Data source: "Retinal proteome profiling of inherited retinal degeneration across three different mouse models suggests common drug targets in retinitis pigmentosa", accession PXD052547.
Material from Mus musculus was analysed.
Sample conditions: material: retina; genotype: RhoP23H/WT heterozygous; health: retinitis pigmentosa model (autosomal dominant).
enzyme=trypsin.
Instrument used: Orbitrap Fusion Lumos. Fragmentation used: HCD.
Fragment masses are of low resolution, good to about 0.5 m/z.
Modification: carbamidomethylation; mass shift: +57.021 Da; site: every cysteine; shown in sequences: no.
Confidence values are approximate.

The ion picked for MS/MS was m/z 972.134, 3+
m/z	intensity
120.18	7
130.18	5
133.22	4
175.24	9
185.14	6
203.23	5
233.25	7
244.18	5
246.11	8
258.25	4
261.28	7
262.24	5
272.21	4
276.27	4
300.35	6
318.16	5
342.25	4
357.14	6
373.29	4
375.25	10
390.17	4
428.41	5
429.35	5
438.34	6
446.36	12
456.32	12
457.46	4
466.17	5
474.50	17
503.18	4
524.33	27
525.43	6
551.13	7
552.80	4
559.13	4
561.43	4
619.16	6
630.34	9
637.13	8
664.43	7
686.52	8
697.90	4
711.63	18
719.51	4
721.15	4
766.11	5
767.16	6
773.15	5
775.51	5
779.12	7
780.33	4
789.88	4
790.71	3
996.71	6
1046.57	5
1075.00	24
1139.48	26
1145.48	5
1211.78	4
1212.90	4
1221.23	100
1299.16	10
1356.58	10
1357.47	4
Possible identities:
1) TTDGVYEGVAIGGDR[Deamidated]YPGSTFMDHVLR 0.65
2) other 0.35
Precursor neutral mass: 2913.380 Da
Fragment ions: 120.18: imm F; 175.24: y1; 185.14: b2-H2O; 203.23: b2; 318.16: b3; 357.14: b4-H2O; 375.25: b4; 446.36: a5; 456.32: b5-H2O; 457.46: b5-H2O M+1; 474.50: b5; 524.33: y4; 525.43: y4 M+1; 630.34: y11^2+; 1046.57: y19^2+; 1075.00: y20^2+; 1139.48: y21^2+; 1221.23: y22^2+; 1299.16: y24^2+; 1356.58: y25^2+